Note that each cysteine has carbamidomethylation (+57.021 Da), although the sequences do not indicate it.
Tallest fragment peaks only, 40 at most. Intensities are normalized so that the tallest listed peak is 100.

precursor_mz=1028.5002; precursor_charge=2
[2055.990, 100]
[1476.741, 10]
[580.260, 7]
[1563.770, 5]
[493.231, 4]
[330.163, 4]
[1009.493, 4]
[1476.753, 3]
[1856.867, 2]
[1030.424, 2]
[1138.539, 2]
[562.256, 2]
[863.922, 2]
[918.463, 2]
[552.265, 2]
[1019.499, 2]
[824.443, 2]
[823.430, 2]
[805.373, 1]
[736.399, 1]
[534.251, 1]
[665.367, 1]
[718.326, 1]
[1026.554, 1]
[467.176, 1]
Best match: SIEYSPQLEDASAK(+86.04)EFR (probable, 85%)
Molecular formula: C90H138N22O33
Bond coverage: 9 of 16
From protein: Basement membrane-specific heparan sulfate proteoglycan core protein (Hspg2, Q05793)
Position in protein: 93-109
Taxon: Mus musculus
Precursor neutral mass: 2054.986 Da
Peaks accounted for:
y4: 665.367
y5: 736.399
y6: 823.430
y8: 1009.493
y9: 1138.539
y12: 1476.741
y13: 1563.770
y14++: 863.922
b3: 330.163
b4: 493.231
b5: 580.260
b7: 805.373
b8: 918.463
b5-H2O: 562.256
a5: 552.265
parent-H2O++: 1019.499
parent: 2055.990

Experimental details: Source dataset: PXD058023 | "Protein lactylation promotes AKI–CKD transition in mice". Species of origin: Mus musculus. Sample details: material: kidney. The digesting enzyme was trypsin. The mass spectrometer was timsTOF Pro. The peak lists were processed by MaxQuant, which moves fragments of known charge to their 1+ m/z.